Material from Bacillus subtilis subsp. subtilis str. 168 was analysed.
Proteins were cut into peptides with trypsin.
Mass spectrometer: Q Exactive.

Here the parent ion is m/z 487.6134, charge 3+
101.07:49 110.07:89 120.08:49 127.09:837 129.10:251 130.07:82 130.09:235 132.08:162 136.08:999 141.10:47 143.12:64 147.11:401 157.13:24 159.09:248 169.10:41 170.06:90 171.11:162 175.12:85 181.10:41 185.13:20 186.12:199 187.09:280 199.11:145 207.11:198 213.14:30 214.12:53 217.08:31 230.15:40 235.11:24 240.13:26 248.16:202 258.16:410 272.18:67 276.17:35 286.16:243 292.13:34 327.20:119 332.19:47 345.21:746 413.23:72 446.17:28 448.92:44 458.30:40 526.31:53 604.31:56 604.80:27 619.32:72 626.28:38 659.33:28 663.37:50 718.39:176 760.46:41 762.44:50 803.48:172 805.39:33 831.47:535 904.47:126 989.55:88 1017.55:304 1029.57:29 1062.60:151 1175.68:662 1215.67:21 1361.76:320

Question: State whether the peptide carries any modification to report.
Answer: No, none to report.

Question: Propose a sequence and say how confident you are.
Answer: VWIYRGEVLPTK
Posterior probability: 0.99

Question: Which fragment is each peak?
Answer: 136.08 Y immonium, 345.21 y3, 1175.68 y10, 258.16 a2, 147.11 y1, 1361.76 y11, 129.10 y1-H2O, 159.09 W immonium, 286.16 b2, 130.09 y1-NH3, 248.16 y2, 171.11 int(PT-CO), 1062.60 y9, 199.11 int(PT), 904.47 b7, 327.20 y3-H2O, 181.10 int(PT-H2O), 458.30 y4, 230.15 y2-H2O

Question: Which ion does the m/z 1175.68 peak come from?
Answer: The ion observed at m/z 1175.68 is y10. It represents the last 10 residues (IYRGEVLPTK), charge 1+.

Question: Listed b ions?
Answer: b2 and b7.